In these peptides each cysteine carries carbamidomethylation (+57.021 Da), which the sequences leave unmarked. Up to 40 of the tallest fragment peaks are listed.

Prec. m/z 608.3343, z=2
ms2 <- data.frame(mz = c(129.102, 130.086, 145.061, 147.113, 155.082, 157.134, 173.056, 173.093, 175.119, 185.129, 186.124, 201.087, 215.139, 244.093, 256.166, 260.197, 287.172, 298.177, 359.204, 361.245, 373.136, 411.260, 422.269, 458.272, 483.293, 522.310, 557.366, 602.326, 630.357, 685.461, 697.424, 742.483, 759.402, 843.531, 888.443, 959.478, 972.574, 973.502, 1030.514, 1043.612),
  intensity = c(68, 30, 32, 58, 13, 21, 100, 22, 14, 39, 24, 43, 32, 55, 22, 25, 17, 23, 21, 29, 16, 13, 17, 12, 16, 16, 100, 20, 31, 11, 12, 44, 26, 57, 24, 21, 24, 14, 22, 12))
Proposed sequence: [+43.0058]-EAETGKPVTLK (prob. 0.99)
PTMs: carbamylation on the N-terminus; Elemental formula: C52H90N14O19; Monoisotopic mass: 1214.6507 Da; Error: +2.8 ppm; Share of listed intensity explained: 73%; Backbone bonds with an ion: 9 of 10; Precursor neutral mass: 1214.654 Da; Order not fixed by the main ion series: P7-V8
Ion assignments: y1 at 147.11; y2 at 260.20; y3 at 361.25; y5 at 557.37; y6 at 685.46; y7 at 742.48; y8 at 843.53; y8++ at 422.27; y9 at 972.57; y10 at 1043.61; y10++ at 522.31; b1 at 173.06; b2 at 244.09; b3 at 373.14; y1-H2O at 129.10; y1-NH3 at 130.09; a1 at 145.06; int(AE-CO) at 173.09; int(GK) at 186.12; int(AE) at 201.09; int(TL) at 215.14; int(TGK) at 287.17; int(PVT) at 298.18; int(PVTL) at 411.26

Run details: Sample species: Homo sapiens. Experimental condition: clinical group: histologically normal; time: fetal; material: liver; extract: basic reversed-phase peptide fractionation; method: basic reversed-phase fractionation, LTQ Orbitrap Elite; fraction: 08. Peptides were produced with trypsin as the protease. Peptides were fragmented with HCD.